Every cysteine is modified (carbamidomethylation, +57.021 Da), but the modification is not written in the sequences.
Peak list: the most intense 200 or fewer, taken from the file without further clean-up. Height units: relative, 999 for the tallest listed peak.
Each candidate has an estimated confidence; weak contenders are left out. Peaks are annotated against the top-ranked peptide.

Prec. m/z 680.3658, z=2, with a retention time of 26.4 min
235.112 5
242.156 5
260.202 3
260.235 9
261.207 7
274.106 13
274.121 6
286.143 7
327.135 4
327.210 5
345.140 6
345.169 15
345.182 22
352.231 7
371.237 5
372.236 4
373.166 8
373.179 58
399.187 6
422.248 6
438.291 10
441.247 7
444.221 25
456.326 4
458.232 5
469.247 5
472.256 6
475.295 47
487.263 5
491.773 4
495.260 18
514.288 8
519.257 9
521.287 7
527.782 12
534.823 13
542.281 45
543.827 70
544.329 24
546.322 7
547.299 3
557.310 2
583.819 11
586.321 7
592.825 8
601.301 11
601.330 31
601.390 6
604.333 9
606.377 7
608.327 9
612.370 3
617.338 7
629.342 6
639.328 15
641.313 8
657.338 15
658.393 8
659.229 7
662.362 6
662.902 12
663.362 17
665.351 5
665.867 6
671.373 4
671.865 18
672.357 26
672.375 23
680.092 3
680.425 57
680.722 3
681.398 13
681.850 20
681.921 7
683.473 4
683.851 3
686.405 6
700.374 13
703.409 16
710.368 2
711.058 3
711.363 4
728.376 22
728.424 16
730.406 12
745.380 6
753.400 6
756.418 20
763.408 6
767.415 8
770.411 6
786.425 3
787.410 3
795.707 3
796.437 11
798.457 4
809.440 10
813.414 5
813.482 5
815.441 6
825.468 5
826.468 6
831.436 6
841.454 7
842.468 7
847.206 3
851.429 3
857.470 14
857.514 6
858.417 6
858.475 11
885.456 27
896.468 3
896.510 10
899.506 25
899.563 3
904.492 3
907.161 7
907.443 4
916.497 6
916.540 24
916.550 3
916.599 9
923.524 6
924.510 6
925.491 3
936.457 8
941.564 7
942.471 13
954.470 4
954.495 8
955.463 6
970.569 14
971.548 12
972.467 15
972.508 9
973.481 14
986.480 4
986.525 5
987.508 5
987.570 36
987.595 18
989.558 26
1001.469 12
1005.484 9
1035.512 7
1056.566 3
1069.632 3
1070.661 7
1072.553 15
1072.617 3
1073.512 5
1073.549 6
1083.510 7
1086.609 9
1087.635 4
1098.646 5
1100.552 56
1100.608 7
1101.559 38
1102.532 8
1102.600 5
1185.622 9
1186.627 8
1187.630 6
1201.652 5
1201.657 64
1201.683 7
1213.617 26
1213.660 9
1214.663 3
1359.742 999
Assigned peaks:
260.202  y2
274.106  b3
286.143  ADV internal
345.182  a4
371.237  y3-NH3
373.179  b4
444.221  b5
458.232  ESQL internal
472.256  RVES internal
475.295  y4
534.823  y10-H2O^2
543.827  y10^2
544.329  y10^2 isotope
586.321  y5-H2O
592.825  y11-NH3^2
601.330  y11^2
604.333  y5
629.342  a7
639.328  b7-H2O
657.338  b7
671.373  parent-H2O^2
671.865  parent-NH3^2
703.409  y6
756.418  b8
842.468  y7-NH3
885.456  b9
899.506  y8-NH3
916.540  y8
954.470  b10-H2O
955.463  b10-NH3
972.467  b10
987.570  y9
1069.632  y10-NH3
1072.553  a11
1073.549  a11 isotope
1083.510  b11-NH3
1100.552  b11
1101.559  b11 isotope
1201.657  y11
1213.617  b12
1359.742  parent
First choice: SADVAGRVESQLK
Estimated probability: 99%
Mass error: +1.2 ppm
Explained intensity: 62%
Backbone bonds with an ion: 10 of 12
Neutral mass: 1358.717 Da

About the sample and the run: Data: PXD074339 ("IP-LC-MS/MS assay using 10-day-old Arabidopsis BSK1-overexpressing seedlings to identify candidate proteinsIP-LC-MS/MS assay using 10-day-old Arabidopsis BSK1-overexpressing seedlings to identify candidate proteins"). The origin of the sample is Arabidopsis thaliana. Conditions of this sample: material: seedlings; time: 10 days; extract: anti-GFP immunoprecipitation. Digestion: trypsin. Precursors were fragmented using CID; instrument: timsTOF Pro.